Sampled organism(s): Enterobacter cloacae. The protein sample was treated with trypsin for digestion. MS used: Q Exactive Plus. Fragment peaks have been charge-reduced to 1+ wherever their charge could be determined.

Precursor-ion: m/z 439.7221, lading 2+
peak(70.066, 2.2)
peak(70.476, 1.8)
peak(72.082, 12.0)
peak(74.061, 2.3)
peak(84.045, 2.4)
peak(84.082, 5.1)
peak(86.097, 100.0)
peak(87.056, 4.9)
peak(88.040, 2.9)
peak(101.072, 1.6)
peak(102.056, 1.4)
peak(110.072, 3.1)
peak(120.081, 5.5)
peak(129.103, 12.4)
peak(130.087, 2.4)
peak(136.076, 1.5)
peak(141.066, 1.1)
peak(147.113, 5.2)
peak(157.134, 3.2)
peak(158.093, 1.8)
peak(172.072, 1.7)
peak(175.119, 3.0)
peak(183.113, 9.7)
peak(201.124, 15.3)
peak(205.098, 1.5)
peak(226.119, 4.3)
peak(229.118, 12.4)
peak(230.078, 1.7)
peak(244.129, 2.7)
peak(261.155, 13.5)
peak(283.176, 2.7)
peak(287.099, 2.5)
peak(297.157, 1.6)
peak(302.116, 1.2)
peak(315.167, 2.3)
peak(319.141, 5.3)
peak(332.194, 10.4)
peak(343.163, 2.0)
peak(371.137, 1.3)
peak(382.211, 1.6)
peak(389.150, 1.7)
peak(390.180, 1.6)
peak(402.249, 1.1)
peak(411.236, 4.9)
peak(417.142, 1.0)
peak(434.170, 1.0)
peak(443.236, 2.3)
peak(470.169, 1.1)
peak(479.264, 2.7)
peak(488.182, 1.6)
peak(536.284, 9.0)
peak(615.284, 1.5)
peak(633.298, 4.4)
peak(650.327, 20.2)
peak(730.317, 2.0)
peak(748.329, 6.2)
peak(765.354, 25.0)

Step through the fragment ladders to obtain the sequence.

Since the precursor at m/z 439.7221 has charge 2+, its neutral mass is 877.430 Da.

y series | from C-terminus | start H2O + H+ (19.018):
y1 147.113: +128.095 = K
y2 261.155: +114.042 = N
y3 332.194: +71.039 = A
y4 479.264: +147.070 = F
y5 536.284: +57.020 = G
y6 650.327: +114.043 = N
y7 765.354: +115.027 = D
Between the last y ion and the whole peptide (MH+): 113.08 = L/I

We read the b series from the N-terminus, starting from a proton (1.007):
b2 229.118: +228.111 = maybe D + L/I, or E + V, or M + P; order not shown
b3 343.163: +114.045 = N

LDNGFANK, calculated mass 877.429 Da, is the peptide that was matched. Note that the steps do not separate L from I.

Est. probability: 99%
Marked peaks: y1 147.113, y2 261.155, y3 332.194, y4 479.264, y5 536.284, y6 650.327, y7 765.354, b2 229.118, b3 343.163, y1-H2O 129.103, y1-NH3 130.087, y2-NH3 244.129, y6-NH3 633.298, y7-NH3 748.329, a2 201.124, a3 315.167, internal-NG 172.072, internal-GF 205.098, internal-DN 230.078, internal-DNG 287.099, internal-NGF 319.141, internal-NGFA 390.180, internal-DNGF 434.170, K-NH3 immonium 84.082, L/I immonium 86.097, N immonium 87.056, D immonium 88.040, F immonium 120.081